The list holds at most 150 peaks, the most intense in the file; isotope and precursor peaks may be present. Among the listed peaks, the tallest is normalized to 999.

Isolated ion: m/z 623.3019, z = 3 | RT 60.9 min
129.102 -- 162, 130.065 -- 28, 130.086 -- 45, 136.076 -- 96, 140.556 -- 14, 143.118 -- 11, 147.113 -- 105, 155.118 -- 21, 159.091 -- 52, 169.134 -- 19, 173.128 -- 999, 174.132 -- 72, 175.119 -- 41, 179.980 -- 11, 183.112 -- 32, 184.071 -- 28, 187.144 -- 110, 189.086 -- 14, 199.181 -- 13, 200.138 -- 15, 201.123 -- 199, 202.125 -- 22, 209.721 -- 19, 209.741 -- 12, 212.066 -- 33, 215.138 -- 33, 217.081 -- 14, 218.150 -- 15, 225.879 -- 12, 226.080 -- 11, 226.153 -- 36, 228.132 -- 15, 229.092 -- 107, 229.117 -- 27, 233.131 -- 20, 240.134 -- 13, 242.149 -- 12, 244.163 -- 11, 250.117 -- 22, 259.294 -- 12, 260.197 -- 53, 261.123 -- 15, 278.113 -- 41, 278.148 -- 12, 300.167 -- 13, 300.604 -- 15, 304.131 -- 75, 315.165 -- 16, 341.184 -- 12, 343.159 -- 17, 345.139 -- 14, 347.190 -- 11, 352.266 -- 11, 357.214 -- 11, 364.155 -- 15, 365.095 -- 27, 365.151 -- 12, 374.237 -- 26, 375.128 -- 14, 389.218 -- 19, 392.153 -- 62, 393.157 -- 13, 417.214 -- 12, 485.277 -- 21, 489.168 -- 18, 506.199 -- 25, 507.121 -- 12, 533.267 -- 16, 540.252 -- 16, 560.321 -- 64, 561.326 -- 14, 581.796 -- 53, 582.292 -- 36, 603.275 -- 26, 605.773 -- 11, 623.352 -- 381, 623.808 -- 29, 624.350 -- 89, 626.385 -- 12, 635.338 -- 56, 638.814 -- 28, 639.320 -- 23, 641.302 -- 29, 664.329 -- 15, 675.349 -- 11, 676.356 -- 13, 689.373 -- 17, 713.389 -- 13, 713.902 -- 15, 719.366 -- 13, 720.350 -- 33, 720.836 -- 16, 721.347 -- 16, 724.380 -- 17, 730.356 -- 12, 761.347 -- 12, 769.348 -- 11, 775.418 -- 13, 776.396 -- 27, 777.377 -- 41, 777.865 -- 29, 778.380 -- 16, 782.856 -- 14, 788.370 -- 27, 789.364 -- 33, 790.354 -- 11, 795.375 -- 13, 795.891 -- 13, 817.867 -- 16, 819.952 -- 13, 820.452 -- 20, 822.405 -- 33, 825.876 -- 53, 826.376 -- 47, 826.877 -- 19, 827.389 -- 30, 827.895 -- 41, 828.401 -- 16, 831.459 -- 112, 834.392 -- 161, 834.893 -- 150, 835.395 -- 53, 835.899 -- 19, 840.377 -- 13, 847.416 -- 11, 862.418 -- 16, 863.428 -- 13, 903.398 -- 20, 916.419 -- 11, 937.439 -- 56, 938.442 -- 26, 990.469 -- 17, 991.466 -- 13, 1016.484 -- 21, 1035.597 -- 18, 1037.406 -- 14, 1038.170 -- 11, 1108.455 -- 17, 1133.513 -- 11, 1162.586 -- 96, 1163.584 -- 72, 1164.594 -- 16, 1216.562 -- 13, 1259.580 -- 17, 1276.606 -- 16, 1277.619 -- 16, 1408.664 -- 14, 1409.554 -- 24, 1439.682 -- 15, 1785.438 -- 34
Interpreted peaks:
147.113,y1
260.197,y2
374.237,y3
560.321,y4
675.349,y5
822.405,y6
937.439,y7
533.267,y8^2
1162.586,y9
581.796,y9^2
638.814,y10^2
1439.682,y11
720.350,y11^2
777.377,y12^2
834.392,y13^2
201.123,b2
315.165,b3
129.102,y1-H2O
130.086,y1-NH3
357.214,y3-NH3
1259.580,y10-NH3
825.876,y13-NH3^2
183.112,b2-H2O
173.128,a2
200.138,int IN-CO
226.153,int PK
228.132,int IN
229.092,int NN
250.117,int NY-CO
278.113,int NY
392.153,int NNY
506.199,int NNYN
603.275,int PKDFD
136.076,imm(Y)
159.091,imm(W)
174.132,a2 iso1
202.125,b2 iso1
393.157,int NNY iso1
561.326,y4 iso1
582.292,y9^2 iso1
639.320,y10^2 iso1
826.376,y13-NH3^2 iso1
826.877,y13-NH3^2 iso2
834.893,y13^2 iso1
835.395,y13^2 iso2
835.899,y13^2 iso3
938.442,y7 iso1
1163.584,y9 iso1
1164.594,y9 iso2
Top candidate: SINNYNPKDFDWNLK
Estimated confidence: 99%
PTMs: none; Chemical formula: C85H122N22O26; Calculated mass: 1866.8901 Da; Explained intensity: 58%; From protein: YTH domain-containing family protein 2 (YTHDF2, Q9Y5A9); Order not shown by the fragments: S1-I2

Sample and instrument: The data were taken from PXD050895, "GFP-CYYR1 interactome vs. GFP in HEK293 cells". The origin of the sample is Homo sapiens. Cleavage enzyme: trypsin. Spectra were recorded on Q Exactive HF-X using HCD fragmentation.